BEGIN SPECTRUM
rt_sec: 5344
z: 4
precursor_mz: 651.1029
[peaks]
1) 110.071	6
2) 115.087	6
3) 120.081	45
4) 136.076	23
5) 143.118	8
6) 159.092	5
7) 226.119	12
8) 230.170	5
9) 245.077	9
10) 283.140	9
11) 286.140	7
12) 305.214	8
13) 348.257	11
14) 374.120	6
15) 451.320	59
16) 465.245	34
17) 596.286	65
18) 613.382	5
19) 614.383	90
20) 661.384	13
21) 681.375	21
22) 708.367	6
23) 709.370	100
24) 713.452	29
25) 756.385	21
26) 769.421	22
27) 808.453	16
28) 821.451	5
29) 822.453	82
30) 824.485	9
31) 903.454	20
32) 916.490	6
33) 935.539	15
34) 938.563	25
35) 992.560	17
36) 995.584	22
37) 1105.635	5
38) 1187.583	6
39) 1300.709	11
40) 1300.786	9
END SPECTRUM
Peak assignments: y1 = 451.32; y2 = 614.38; y3 = 713.45; y5 = 938.56; y6 = 995.58; b1 = 465.25; b2 = 596.29; b3 = 709.37; b4 = 822.45; b5 = 935.54; b6 = 992.56; b7 = 1105.64; y4-17 = 824.49; a3 = 681.38; PQ internal = 226.12; DE internal = 245.08; QGP internal = 283.14; GID internal = 286.14; DEE internal = 374.12; Y immonium = 136.08; cleaved tag = 305.21
Candidate sequences: {"(tmtpro)-C(cam)MILIGIDEEQGPQVYK(tmtpro)": "99%"}
Mods: a TMTpro tag on the N-terminus, carbamidomethylation on C1 and a TMTpro tag on K17; Precursor mass error: -0.6 ppm; Share of listed intensity explained: 74%; Bonds covered: 12 of 16; Protein match: Proteasome subunit alpha type-6 (Psma6, P60901); Residues: 137-153; Species: Rattus norvegicus; Neutral mass: 2600.382 Da; Peptide ends: one end was not made by the enzyme; Order taken from the database: D8-Q11, P13-Q14

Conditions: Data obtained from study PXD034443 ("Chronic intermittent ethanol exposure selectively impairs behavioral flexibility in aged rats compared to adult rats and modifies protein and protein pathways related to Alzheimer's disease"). Sample from Rattus norvegicus. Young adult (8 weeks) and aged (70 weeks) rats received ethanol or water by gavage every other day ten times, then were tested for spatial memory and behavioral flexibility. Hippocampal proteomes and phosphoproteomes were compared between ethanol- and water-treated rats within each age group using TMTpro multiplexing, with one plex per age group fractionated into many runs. Conditions of this sample: material: hippocampus; time: aged (70 weeks old at start); tmt mix: ethanol gavage and water gavage rats; fraction: 6. Enzyme used for proteolysis: trypsin. These spectra were measured on Q Exactive HF.